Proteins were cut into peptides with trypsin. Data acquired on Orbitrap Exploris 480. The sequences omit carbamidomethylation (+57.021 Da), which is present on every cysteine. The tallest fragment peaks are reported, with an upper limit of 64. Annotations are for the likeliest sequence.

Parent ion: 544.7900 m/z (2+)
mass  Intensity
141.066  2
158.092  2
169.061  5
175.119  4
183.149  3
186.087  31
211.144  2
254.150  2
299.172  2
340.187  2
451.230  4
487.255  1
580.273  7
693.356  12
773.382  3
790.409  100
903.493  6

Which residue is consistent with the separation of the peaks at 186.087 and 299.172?
The peaks are 113.085 apart, matching leucine or isoleucine (L/I) with residue mass 113.084.

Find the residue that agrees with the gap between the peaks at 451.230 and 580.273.
The gap equals 129.043 and corresponds to glutamate (E), which has a residue mass of 129.043.

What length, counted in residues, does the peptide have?
9 residues in total.

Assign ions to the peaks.
| m/z | ion |
|---|---|
| 175.12 | y1 +R |
| 451.23 | y3 +FE |
| 580.27 | y4 +E |
| 693.36 | y5 +L |
| 790.41 | y6 +P |
| 903.49 | y7 +I |
| 186.09 | b2 +AN |
| 299.17 | b3 +I |
| 773.38 | y6-NH3 |
| 169.06 | b2-NH3 |
| 158.09 | a2 |
| 183.15 | internal IP-CO |
| 211.14 | internal IP |
| 340.19 | internal PLE |
| 487.26 | internal PLEF |

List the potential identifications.
ANIPLEFER (confidence 0.99)

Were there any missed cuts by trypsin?
Count: 0.

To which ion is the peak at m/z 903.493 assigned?
The signal at m/z 903.493 is annotated y7: the last 7 residues (IPLEFER), charge 1+.